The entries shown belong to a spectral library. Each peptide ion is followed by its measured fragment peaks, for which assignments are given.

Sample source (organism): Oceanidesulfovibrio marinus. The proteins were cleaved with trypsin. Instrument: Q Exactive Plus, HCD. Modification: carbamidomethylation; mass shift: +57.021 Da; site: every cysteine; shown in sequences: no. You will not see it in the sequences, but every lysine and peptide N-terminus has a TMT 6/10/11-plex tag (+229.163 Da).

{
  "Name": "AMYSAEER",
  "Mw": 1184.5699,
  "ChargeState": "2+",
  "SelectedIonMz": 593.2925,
  "mz_values": [102.055, 110.071, 112.087, 133.043, 133.061, 149.045, 158.092, 167.055, 175.119, 217.081, 220.322, 221.084, 225.043, 230.170, 234.108, 239.095, 248.180, 268.978, 269.124, 273.212, 281.050, 285.009, 287.134, 299.061, 301.207, 303.019, 304.161, 339.036, 344.976, 355.069, 373.080, 376.274, 399.231, 400.984, 415.036, 418.994, 430.286, 432.247, 482.256, 561.789, 562.300, 565.356, 575.339, 584.286, 584.345, 595.310, 598.345, 632.854, 641.861, 676.374, 682.343, 707.879, 721.876, 753.380, 758.406, 763.394, 854.422, 882.422, 885.377, 956.411, 1011.467, 1027.449, 1028.451, 1031.456],
  "intensity_values": [2, 2, 1, 1, 11, 4, 3, 8, 16, 2, 2, 10, 2, 8, 3, 21, 10, 6, 2, 2, 4, 41, 2, 23, 3, 4, 18, 2, 5, 100, 6, 1, 2, 2, 4, 7, 4, 3, 2, 2, 2, 2, 2, 2, 2, 2, 2, 2, 5, 2, 3, 2, 2, 3, 1, 2, 1, 8, 2, 2, 3, 3, 7, 3],
  "assignment": ["immonium E", "", "immonium R-NH3", "", "", "", "y_1-NH3", "", "y_1", "", "", "", "", "intact tag", "", "", "", "", "", "a_1", "", "", "y_2-NH3", "", "b_1", "", "y_2", "", "", "", "", "", "", "", "", "", "", "b_2", "", "", "", "", "", "precursor-H2O(2+)", "", "b_3", "", "", "", "", "b_4", "", "", "b_5", "", "", "a_6", "b_6", "y_7", "", "b_7", "", "", ""]
}
Estimated probability: 99%

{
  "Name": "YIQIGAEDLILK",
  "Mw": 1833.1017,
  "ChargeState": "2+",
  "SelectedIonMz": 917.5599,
  "mz_values": [101.948, 101.953, 102.004, 102.008, 102.060, 102.064, 173.150, 175.156, 229.382, 229.397, 229.507, 229.522, 230.170, 242.150, 248.181, 271.128, 301.662, 358.228, 359.212, 365.238, 370.197, 376.275, 393.233, 471.312, 478.322, 489.359, 506.317, 584.396, 602.444, 606.380, 634.375, 699.423, 715.527, 719.466, 733.481, 747.459, 770.458, 804.481, 830.556, 875.518, 889.532, 908.554, 909.048, 959.597, 973.521, 1004.556, 1030.634, 1087.655, 1091.633, 1101.583, 1119.588, 1200.740, 1232.670, 1311.772, 1328.800, 1345.757, 1441.880, 1458.846, 1604.942, 1675.970, 1676.979, 1677.979, 1678.990, 1679.988],
  "intensity_values": [22, 15, 21, 15, 9, 6, 8, 6, 5, 6, 6, 5, 100, 4, 7, 8, 5, 6, 5, 20, 6, 98, 88, 6, 14, 71, 74, 4, 25, 7, 88, 16, 55, 9, 6, 51, 23, 19, 15, 10, 9, 16, 21, 11, 7, 12, 11, 54, 6, 4, 37, 24, 18, 7, 21, 21, 17, 13, 9, 4, 7, 16, 22, 31],
  "assignment": ["", "", "", "", "", "", "", "", "", "", "", "", "intact tag", "int. IQ", "", "", "", "", "", "a_1", "", "y_1", "b_1", "", "a_2", "y_2", "b_2", "", "y_3", "a_3", "b_3", "", "y_4", "a_4", "", "b_4", "", "b_5", "y_5", "b_6", "", "precursor-H2O(2+)", "precursor-NH3(2+)", "y_6", "", "b_7", "y_7", "y_8", "", "b_8-H2O", "b_8", "y_9", "b_9", "y_10-NH3", "y_10", "b_10", "y_11", "b_11", "", "", "", "", "", ""]
}
Estimated probability: 99%

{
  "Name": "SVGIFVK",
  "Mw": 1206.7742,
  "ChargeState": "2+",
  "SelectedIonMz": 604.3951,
  "mz_values": [101.071, 102.055, 110.071, 112.112, 120.081, 136.075, 151.086, 151.093, 151.099, 155.081, 155.118, 159.091, 169.133, 173.149, 175.119, 176.159, 197.128, 220.214, 220.230, 230.170, 248.180, 293.184, 313.243, 317.202, 330.269, 376.275, 409.208, 416.269, 433.296, 444.247, 473.291, 473.327, 475.343, 489.358, 490.318, 505.317, 506.270, 512.773, 549.315, 554.797, 571.880, 586.337, 586.375, 587.334, 595.386, 613.385, 622.412, 682.337, 691.396, 733.443, 792.519, 799.456, 826.496, 830.456, 832.513, 847.484, 887.489, 891.590, 978.616, 1011.537, 1049.657, 1051.650, 1052.665, 1053.666],
  "intensity_values": [3, 4, 26, 3, 12, 10, 5, 6, 4, 3, 3, 3, 9, 4, 9, 5, 13, 4, 4, 70, 17, 3, 3, 10, 3, 100, 4, 7, 8, 4, 8, 6, 5, 7, 7, 3, 4, 6, 3, 12, 15, 3, 7, 26, 3, 3, 9, 4, 3, 5, 7, 5, 5, 3, 4, 3, 3, 4, 3, 6, 10, 3, 7, 9],
  "assignment": ["", "", "", "", "immonium F", "", "", "", "", "", "", "", "", "", "", "", "", "", "", "intact tag", "", "", "", "b_1", "", "y_1", "", "b_2", "", "", "b_3", "", "y_2", "", "", "", "", "", "", "", "", "", "b_4", "", "precursor-H2O(2+)", "", "y_3", "", "", "b_5", "y_5", "", "", "", "b_6", "", "", "y_6", "", "", "", "", "", ""]
}
Estimated probability: 99%